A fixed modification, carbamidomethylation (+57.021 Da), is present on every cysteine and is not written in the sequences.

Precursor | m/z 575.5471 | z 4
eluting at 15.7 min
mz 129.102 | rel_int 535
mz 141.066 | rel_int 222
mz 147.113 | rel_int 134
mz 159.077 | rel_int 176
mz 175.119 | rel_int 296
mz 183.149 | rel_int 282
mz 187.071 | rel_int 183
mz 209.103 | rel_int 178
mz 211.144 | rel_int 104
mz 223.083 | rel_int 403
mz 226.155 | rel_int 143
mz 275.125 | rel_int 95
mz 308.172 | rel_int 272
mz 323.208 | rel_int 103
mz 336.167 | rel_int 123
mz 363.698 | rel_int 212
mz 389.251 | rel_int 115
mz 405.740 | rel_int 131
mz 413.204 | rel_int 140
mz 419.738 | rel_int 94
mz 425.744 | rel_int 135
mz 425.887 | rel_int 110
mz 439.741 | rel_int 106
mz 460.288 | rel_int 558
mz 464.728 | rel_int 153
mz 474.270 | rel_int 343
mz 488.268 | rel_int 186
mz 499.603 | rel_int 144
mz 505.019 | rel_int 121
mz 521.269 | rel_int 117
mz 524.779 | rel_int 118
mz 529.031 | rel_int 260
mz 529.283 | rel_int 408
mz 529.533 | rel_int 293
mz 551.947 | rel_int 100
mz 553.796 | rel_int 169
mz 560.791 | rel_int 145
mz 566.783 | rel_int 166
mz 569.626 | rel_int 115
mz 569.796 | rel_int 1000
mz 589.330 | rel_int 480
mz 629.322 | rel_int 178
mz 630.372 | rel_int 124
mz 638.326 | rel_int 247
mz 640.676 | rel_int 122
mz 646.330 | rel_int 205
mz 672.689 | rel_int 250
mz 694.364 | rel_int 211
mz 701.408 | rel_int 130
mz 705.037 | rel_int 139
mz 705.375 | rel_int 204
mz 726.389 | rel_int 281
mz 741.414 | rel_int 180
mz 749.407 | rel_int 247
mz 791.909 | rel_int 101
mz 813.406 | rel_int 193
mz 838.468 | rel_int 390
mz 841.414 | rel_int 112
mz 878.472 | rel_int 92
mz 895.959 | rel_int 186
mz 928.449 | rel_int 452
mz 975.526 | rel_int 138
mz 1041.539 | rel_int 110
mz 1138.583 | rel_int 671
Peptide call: ADPPKAHVAHHPISDHEATLR
Probability correct: 99%
Modifications: none; Elemental formula: C100H155N33O30; Precursor mass error: -1.1 ppm; Backbone bonds with an ion: 14 of 20
Ions assigned: 159.077 a2 | 175.119 y1 | 183.149 internal PI-CO | 187.071 b2 | 209.103 internal AH | 211.144 internal PI | 226.155 internal PK | 275.125 internal HH | 308.172 internal AHV | 323.208 internal PPK | 363.698 y6^2+ | 389.251 y3 | 413.204 internal PISD | 425.887 y11^3+ | 460.288 y4 | 464.728 y8^2+ | 521.269 y9^2+ | 529.031 y19^4+ | 529.283 y19^4+ M+1 | 529.533 y19^4+ M+2 | 560.791 y10-H2O^2+ | 569.796 y10^2+ | 589.330 y5 | 629.322 y11-H2O^2+ | 630.372 internal PPKAHV | 638.326 y11^2+ | 672.689 y18^3+ | 705.037 y19^3+ | 705.375 y19^3+ M+1 | 726.389 y6 | 791.909 y14^2+ | 841.414 y7 | 895.959 y16^2+ | 928.449 y8 | 1041.539 y9 | 1138.583 y10

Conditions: The sample derives from Homo sapiens. Sample conditions: clinical group: histologically normal; time: adult; material: natural killer cells; extract: basic reversed-phase peptide fractionation; method: basic reversed-phase fractionation, LTQ Orbitrap Elite; fraction: 21. Proteolytic enzyme: trypsin. The fragmentation method was HCD.